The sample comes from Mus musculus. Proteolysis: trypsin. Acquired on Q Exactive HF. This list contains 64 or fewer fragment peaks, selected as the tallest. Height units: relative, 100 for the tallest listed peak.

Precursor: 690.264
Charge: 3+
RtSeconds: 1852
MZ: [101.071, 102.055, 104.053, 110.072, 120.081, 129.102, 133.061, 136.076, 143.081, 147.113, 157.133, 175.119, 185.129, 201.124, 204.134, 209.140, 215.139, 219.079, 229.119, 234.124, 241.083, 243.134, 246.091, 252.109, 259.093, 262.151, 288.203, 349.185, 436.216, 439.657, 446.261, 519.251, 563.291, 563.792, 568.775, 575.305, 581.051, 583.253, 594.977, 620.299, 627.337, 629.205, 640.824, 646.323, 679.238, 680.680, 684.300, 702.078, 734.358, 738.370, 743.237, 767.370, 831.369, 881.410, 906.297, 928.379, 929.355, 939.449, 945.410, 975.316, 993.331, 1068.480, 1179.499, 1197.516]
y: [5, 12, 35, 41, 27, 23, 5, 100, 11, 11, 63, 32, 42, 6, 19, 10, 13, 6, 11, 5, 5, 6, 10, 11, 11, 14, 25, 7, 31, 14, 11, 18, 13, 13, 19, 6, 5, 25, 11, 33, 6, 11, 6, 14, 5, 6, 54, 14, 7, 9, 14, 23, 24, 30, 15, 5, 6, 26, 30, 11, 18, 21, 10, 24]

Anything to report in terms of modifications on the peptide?
Yes. Modification entry: oxidation on M4 and oxidation on M15.

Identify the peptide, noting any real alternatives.
GGHM(ox)DDGGYSMNFTM(ox)SSSR (firm)

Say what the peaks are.
- immonium M, 104.05
- immonium H, 110.07
- immonium F, 120.08
- immonium Y, 136.08
- y1, 175.12
- int(SM), 219.08
- int(MN), 246.09
- b3, 252.11
- y2, 262.15
- y3, 349.19
- y4, 436.22
- y5-CH4SO, 519.25
- y5, 583.25
- y6-CH4SO, 620.30
- b6, 629.21
- y6, 684.30
- b8, 743.24
- y7-CH4SO, 767.37
- y7, 831.37
- y8-CH4SO, 881.41
- b9, 906.30
- y8-NH3, 928.38
- y8, 945.41
- b10, 993.33

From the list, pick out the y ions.
y1, y2, y3, y4, y5, y6, y7 and y8.

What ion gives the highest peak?
That's immonium Y at m/z 136.076, in other words the immonium ion of tyrosine.

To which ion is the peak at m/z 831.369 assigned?
Peak m/z 831.369 -> y7: the last 7 residues (FTMSSSR), charge 1+.